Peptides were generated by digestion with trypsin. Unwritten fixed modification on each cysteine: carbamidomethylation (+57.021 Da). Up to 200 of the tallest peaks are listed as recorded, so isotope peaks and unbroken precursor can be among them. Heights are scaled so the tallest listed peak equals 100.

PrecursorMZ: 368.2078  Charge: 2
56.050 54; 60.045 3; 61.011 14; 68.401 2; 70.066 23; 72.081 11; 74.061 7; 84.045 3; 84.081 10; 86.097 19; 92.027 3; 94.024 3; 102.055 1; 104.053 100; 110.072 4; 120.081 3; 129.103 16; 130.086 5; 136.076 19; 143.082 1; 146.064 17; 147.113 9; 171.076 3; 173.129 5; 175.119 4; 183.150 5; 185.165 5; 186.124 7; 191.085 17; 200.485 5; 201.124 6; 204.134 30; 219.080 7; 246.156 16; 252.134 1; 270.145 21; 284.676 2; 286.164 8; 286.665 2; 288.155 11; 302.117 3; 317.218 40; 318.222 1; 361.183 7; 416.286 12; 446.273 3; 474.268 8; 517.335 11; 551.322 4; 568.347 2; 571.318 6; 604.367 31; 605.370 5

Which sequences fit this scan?
  MSTVLGK (very high)

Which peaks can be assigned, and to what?
60.045  Imm-S
72.081  Imm-V
74.061  Imm-T
84.081  Imm-K-NH3
86.097  Imm-L/I
104.053  Imm-M
129.103  y1-H2O
130.086  y1-NH3
147.113  y1
173.129  int(TV-CO)
186.124  y2-H2O
191.085  a2
201.124  int(TV)
204.134  y2
219.080  b2
270.145  int(STV-H2O)
288.155  int(STV)
302.117  b3-H2O
317.218  y3
318.222  y3 13C
416.286  y4
517.335  y5
604.367  y6
605.370  y6 13C

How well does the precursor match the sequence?
A theoretical m/z of 368.2071 puts the error at +1.9 ppm.

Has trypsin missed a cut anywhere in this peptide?
It has none.